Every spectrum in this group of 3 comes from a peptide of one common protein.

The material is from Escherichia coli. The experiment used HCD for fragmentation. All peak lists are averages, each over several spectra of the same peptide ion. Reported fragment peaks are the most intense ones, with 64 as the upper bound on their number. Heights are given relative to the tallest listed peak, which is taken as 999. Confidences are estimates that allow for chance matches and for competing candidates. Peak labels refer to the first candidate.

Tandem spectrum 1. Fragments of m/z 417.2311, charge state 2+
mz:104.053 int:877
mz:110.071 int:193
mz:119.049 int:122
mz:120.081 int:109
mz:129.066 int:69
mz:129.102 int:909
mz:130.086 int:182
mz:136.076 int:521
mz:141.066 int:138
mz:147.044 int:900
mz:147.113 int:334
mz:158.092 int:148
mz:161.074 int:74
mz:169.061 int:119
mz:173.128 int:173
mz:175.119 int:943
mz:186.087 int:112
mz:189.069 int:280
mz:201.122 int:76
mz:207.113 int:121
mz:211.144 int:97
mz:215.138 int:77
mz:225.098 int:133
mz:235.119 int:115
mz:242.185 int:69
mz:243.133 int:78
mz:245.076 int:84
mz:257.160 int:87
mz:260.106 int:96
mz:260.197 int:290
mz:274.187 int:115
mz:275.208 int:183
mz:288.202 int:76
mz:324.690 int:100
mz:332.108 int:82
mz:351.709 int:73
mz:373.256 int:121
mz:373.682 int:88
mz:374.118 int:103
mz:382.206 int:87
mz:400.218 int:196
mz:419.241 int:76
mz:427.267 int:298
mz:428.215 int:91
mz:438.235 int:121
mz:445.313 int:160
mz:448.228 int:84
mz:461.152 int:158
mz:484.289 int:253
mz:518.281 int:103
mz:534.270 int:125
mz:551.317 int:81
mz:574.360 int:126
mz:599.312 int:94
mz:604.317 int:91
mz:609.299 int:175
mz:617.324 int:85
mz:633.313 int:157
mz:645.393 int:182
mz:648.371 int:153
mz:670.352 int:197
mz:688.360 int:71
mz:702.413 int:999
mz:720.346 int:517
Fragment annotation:
- y1 +K, 147.113
- y2 +K, 275.208
- y4 +GL, 445.313
- y5 +E, 574.360
- y6 +A, 645.393
- y7 +G, 702.413
- y7 2+, 351.709
- b2 +MG, 189.069
- b3 +A, 260.106
- y1-H2O, 129.102
- y1-NH3, 130.086
- a2, 161.074
- immonium M, 104.053
Assignment: MGAEGLKK 99%

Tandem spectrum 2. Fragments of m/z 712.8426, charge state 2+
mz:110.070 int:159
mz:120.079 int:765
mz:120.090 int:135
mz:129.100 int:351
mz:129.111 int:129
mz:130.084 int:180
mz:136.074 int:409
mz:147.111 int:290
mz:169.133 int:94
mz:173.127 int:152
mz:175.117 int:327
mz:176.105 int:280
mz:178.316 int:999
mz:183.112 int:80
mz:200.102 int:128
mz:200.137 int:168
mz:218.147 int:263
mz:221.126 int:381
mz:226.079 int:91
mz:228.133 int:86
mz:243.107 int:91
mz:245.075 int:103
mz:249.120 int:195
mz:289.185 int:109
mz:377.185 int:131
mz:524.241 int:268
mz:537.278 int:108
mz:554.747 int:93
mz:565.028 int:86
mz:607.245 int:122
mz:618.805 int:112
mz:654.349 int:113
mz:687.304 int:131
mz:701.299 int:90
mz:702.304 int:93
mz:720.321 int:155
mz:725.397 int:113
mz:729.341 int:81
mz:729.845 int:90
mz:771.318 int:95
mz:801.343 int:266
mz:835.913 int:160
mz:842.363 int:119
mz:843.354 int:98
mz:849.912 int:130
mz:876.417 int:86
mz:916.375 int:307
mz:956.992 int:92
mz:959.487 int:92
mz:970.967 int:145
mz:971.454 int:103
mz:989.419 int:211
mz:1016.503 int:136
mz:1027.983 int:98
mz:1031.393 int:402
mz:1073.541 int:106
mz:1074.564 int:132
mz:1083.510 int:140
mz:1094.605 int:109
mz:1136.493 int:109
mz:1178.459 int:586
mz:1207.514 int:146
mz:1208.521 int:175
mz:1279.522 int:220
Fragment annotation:
- y1 +K, 147.111
- y2 +A, 218.147
- y3 +A, 289.185
- y6 +AFF, 654.349
- y7 +A, 725.397
- y9 +PH, 959.487
- y10 +G, 1016.503
- y11 +G, 1073.541
- y11 2+, 537.278
- y12 2+ +Y, 618.805
- b8, 771.318
- b9 +A, 842.363
- b10 +F, 989.419
- b11 +F, 1136.493
- b12 +A, 1207.514
- y1-H2O, 129.100
- y1-NH3, 130.084
- y2-H2O, 200.137
- int(PHAA), 377.185
- immonium H, 110.070
- immonium F, 120.079
- immonium Y, 136.074
- b9 M+1, 843.354
- b12 M+1, 1208.521
Assignment: MGYGGPHAAFFAAK 99%

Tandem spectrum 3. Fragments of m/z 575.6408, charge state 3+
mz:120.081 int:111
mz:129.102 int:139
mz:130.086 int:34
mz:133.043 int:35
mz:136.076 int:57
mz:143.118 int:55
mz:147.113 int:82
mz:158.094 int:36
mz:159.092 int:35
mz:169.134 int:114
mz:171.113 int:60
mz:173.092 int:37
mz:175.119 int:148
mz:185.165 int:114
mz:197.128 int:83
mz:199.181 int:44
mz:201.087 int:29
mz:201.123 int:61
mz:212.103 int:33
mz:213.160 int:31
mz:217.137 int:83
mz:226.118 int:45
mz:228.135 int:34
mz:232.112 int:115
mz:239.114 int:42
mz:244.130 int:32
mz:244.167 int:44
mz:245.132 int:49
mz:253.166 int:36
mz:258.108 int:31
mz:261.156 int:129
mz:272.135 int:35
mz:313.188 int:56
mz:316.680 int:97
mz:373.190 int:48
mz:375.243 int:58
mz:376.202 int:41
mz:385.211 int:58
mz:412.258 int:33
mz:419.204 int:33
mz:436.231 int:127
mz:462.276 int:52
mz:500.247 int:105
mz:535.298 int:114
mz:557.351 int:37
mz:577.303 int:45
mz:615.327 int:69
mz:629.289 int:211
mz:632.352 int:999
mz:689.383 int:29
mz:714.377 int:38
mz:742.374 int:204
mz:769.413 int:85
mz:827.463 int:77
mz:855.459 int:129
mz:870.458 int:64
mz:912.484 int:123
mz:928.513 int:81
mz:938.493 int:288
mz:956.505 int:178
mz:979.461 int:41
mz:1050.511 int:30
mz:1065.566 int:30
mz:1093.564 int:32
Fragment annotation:
- y1 +R, 175.119
- y3 +FN, 436.231
- y4 +V, 535.298
- y5 +P, 632.352
- y5 2+, 316.680
- y6 +H, 769.413
- y7 +T, 870.458
- b4, 500.247
- b5 +E, 629.289
- b6 +I, 742.374
- b7 +L, 855.459
- b8 +T, 956.505
- b9 +H, 1093.564
- y1-NH3, 158.094
- y2-NH3, 272.135
- y3-NH3, 419.204
- y5-NH3, 615.327
- b2-NH3, 253.166
- b8-H2O, 938.493
- a6, 714.377
- a7, 827.463
- a8, 928.513
- a9, 1065.566
- int(PV-CO), 169.134
- int(PV), 197.128
- int(TH), 239.114
- immonium F, 120.081
Assignment: LRDDEILTHPVFNR 99%

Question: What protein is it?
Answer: Glycine dehydrogenase (decarboxylating) (gcvP, P33195).

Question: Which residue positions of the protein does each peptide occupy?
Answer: MGYGGPHAAFFAAK (277-290), LRDDEILTHPVFNR (468-481), MGAEGLKK (773-780).

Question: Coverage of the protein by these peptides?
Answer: They cover 4% of the protein, 36 of its 957 residues.